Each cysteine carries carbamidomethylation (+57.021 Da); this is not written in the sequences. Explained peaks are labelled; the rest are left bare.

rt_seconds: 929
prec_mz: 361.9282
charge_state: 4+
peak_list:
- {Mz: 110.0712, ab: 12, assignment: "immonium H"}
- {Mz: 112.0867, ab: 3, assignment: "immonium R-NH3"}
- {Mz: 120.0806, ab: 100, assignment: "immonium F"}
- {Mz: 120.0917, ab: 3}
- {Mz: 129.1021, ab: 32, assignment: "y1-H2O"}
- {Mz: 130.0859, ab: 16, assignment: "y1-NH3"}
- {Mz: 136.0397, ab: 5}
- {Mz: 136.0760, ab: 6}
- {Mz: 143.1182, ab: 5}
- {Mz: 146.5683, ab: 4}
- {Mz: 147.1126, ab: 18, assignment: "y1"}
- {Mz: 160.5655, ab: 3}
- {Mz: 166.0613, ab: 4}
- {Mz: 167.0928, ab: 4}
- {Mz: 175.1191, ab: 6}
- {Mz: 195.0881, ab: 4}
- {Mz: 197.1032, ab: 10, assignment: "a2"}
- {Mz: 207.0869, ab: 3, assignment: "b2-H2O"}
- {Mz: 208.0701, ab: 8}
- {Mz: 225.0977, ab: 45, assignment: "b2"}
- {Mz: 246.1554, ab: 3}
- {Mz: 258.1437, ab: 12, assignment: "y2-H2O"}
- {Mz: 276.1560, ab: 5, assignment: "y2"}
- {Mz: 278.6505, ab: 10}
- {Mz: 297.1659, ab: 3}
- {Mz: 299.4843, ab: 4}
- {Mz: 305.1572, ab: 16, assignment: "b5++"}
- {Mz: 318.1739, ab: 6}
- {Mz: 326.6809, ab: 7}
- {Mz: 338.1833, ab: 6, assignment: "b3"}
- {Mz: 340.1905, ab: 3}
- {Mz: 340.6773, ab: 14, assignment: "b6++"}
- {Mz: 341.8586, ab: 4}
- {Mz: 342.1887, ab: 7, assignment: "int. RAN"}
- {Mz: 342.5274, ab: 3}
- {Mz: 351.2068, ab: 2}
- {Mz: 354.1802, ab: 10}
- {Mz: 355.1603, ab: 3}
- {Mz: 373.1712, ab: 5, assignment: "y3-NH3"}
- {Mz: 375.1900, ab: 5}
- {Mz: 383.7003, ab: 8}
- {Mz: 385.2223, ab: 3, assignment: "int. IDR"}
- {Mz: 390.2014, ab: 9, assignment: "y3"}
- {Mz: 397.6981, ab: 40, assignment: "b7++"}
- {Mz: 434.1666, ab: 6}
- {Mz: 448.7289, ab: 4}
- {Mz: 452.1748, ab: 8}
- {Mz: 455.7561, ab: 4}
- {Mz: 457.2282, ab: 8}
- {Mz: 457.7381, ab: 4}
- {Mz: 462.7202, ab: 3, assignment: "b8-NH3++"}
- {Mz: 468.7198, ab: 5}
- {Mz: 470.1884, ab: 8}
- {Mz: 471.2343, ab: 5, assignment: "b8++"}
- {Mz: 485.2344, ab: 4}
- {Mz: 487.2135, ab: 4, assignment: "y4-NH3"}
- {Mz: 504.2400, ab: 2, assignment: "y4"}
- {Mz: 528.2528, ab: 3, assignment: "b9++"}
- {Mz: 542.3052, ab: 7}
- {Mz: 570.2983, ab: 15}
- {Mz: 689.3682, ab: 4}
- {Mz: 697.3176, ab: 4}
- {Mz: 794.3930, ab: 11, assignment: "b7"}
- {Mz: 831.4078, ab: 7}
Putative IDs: {"SHIDRANFNNEK": 0.99}
Modifications: none; Calculated monoisotopic mass: 1443.6855 Da; Precursor mass error: -1.2 ppm; Bond coverage: 9 of 11; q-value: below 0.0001; Observed mass: 1443.684 Da

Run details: Species in the dataset: Homo sapiens and Mus musculus. The sample: strain: C57BL/6; material: cerebellum; genotype: wild type; extract: whole tissue lysate (8 M urea); method: Orbitrap Exploris 480. Proteins were proteolysed with trypsin. Fragmentation was carried out by HCD.